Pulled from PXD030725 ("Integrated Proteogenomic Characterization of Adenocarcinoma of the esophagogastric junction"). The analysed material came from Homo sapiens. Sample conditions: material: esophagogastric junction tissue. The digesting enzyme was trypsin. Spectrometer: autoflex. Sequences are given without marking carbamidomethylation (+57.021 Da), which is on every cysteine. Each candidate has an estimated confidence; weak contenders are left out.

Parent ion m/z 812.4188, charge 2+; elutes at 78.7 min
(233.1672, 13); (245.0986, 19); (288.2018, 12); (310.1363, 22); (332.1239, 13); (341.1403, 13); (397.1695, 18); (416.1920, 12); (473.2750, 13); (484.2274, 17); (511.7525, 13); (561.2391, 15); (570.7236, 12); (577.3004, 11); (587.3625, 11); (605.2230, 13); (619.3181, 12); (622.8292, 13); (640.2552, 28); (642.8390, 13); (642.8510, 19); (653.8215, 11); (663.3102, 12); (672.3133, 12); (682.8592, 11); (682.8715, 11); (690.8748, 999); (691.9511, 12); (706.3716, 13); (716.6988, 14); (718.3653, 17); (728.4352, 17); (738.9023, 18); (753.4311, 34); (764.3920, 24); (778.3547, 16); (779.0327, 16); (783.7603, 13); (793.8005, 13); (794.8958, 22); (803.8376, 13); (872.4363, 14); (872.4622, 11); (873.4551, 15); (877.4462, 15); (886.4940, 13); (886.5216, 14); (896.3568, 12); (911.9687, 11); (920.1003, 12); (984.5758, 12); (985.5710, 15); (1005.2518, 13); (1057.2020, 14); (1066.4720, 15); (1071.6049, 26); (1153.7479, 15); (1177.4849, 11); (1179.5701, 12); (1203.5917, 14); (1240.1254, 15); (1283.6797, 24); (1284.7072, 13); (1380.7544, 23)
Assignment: DQPPN(+0.98)SVEGLLNALR
P(correct): 25%
Peaks accounted for:
- y2, 288.2018
- int PPN(+0.98), 310.1363
- b3, 341.1403
- int PPN(+0.98)S, 397.1695
- y4, 473.2750
- b6, 640.2552
- y13++, 690.8748
- y9, 984.5758
- y10, 1071.6049
- y12, 1283.6797
- y13, 1380.7544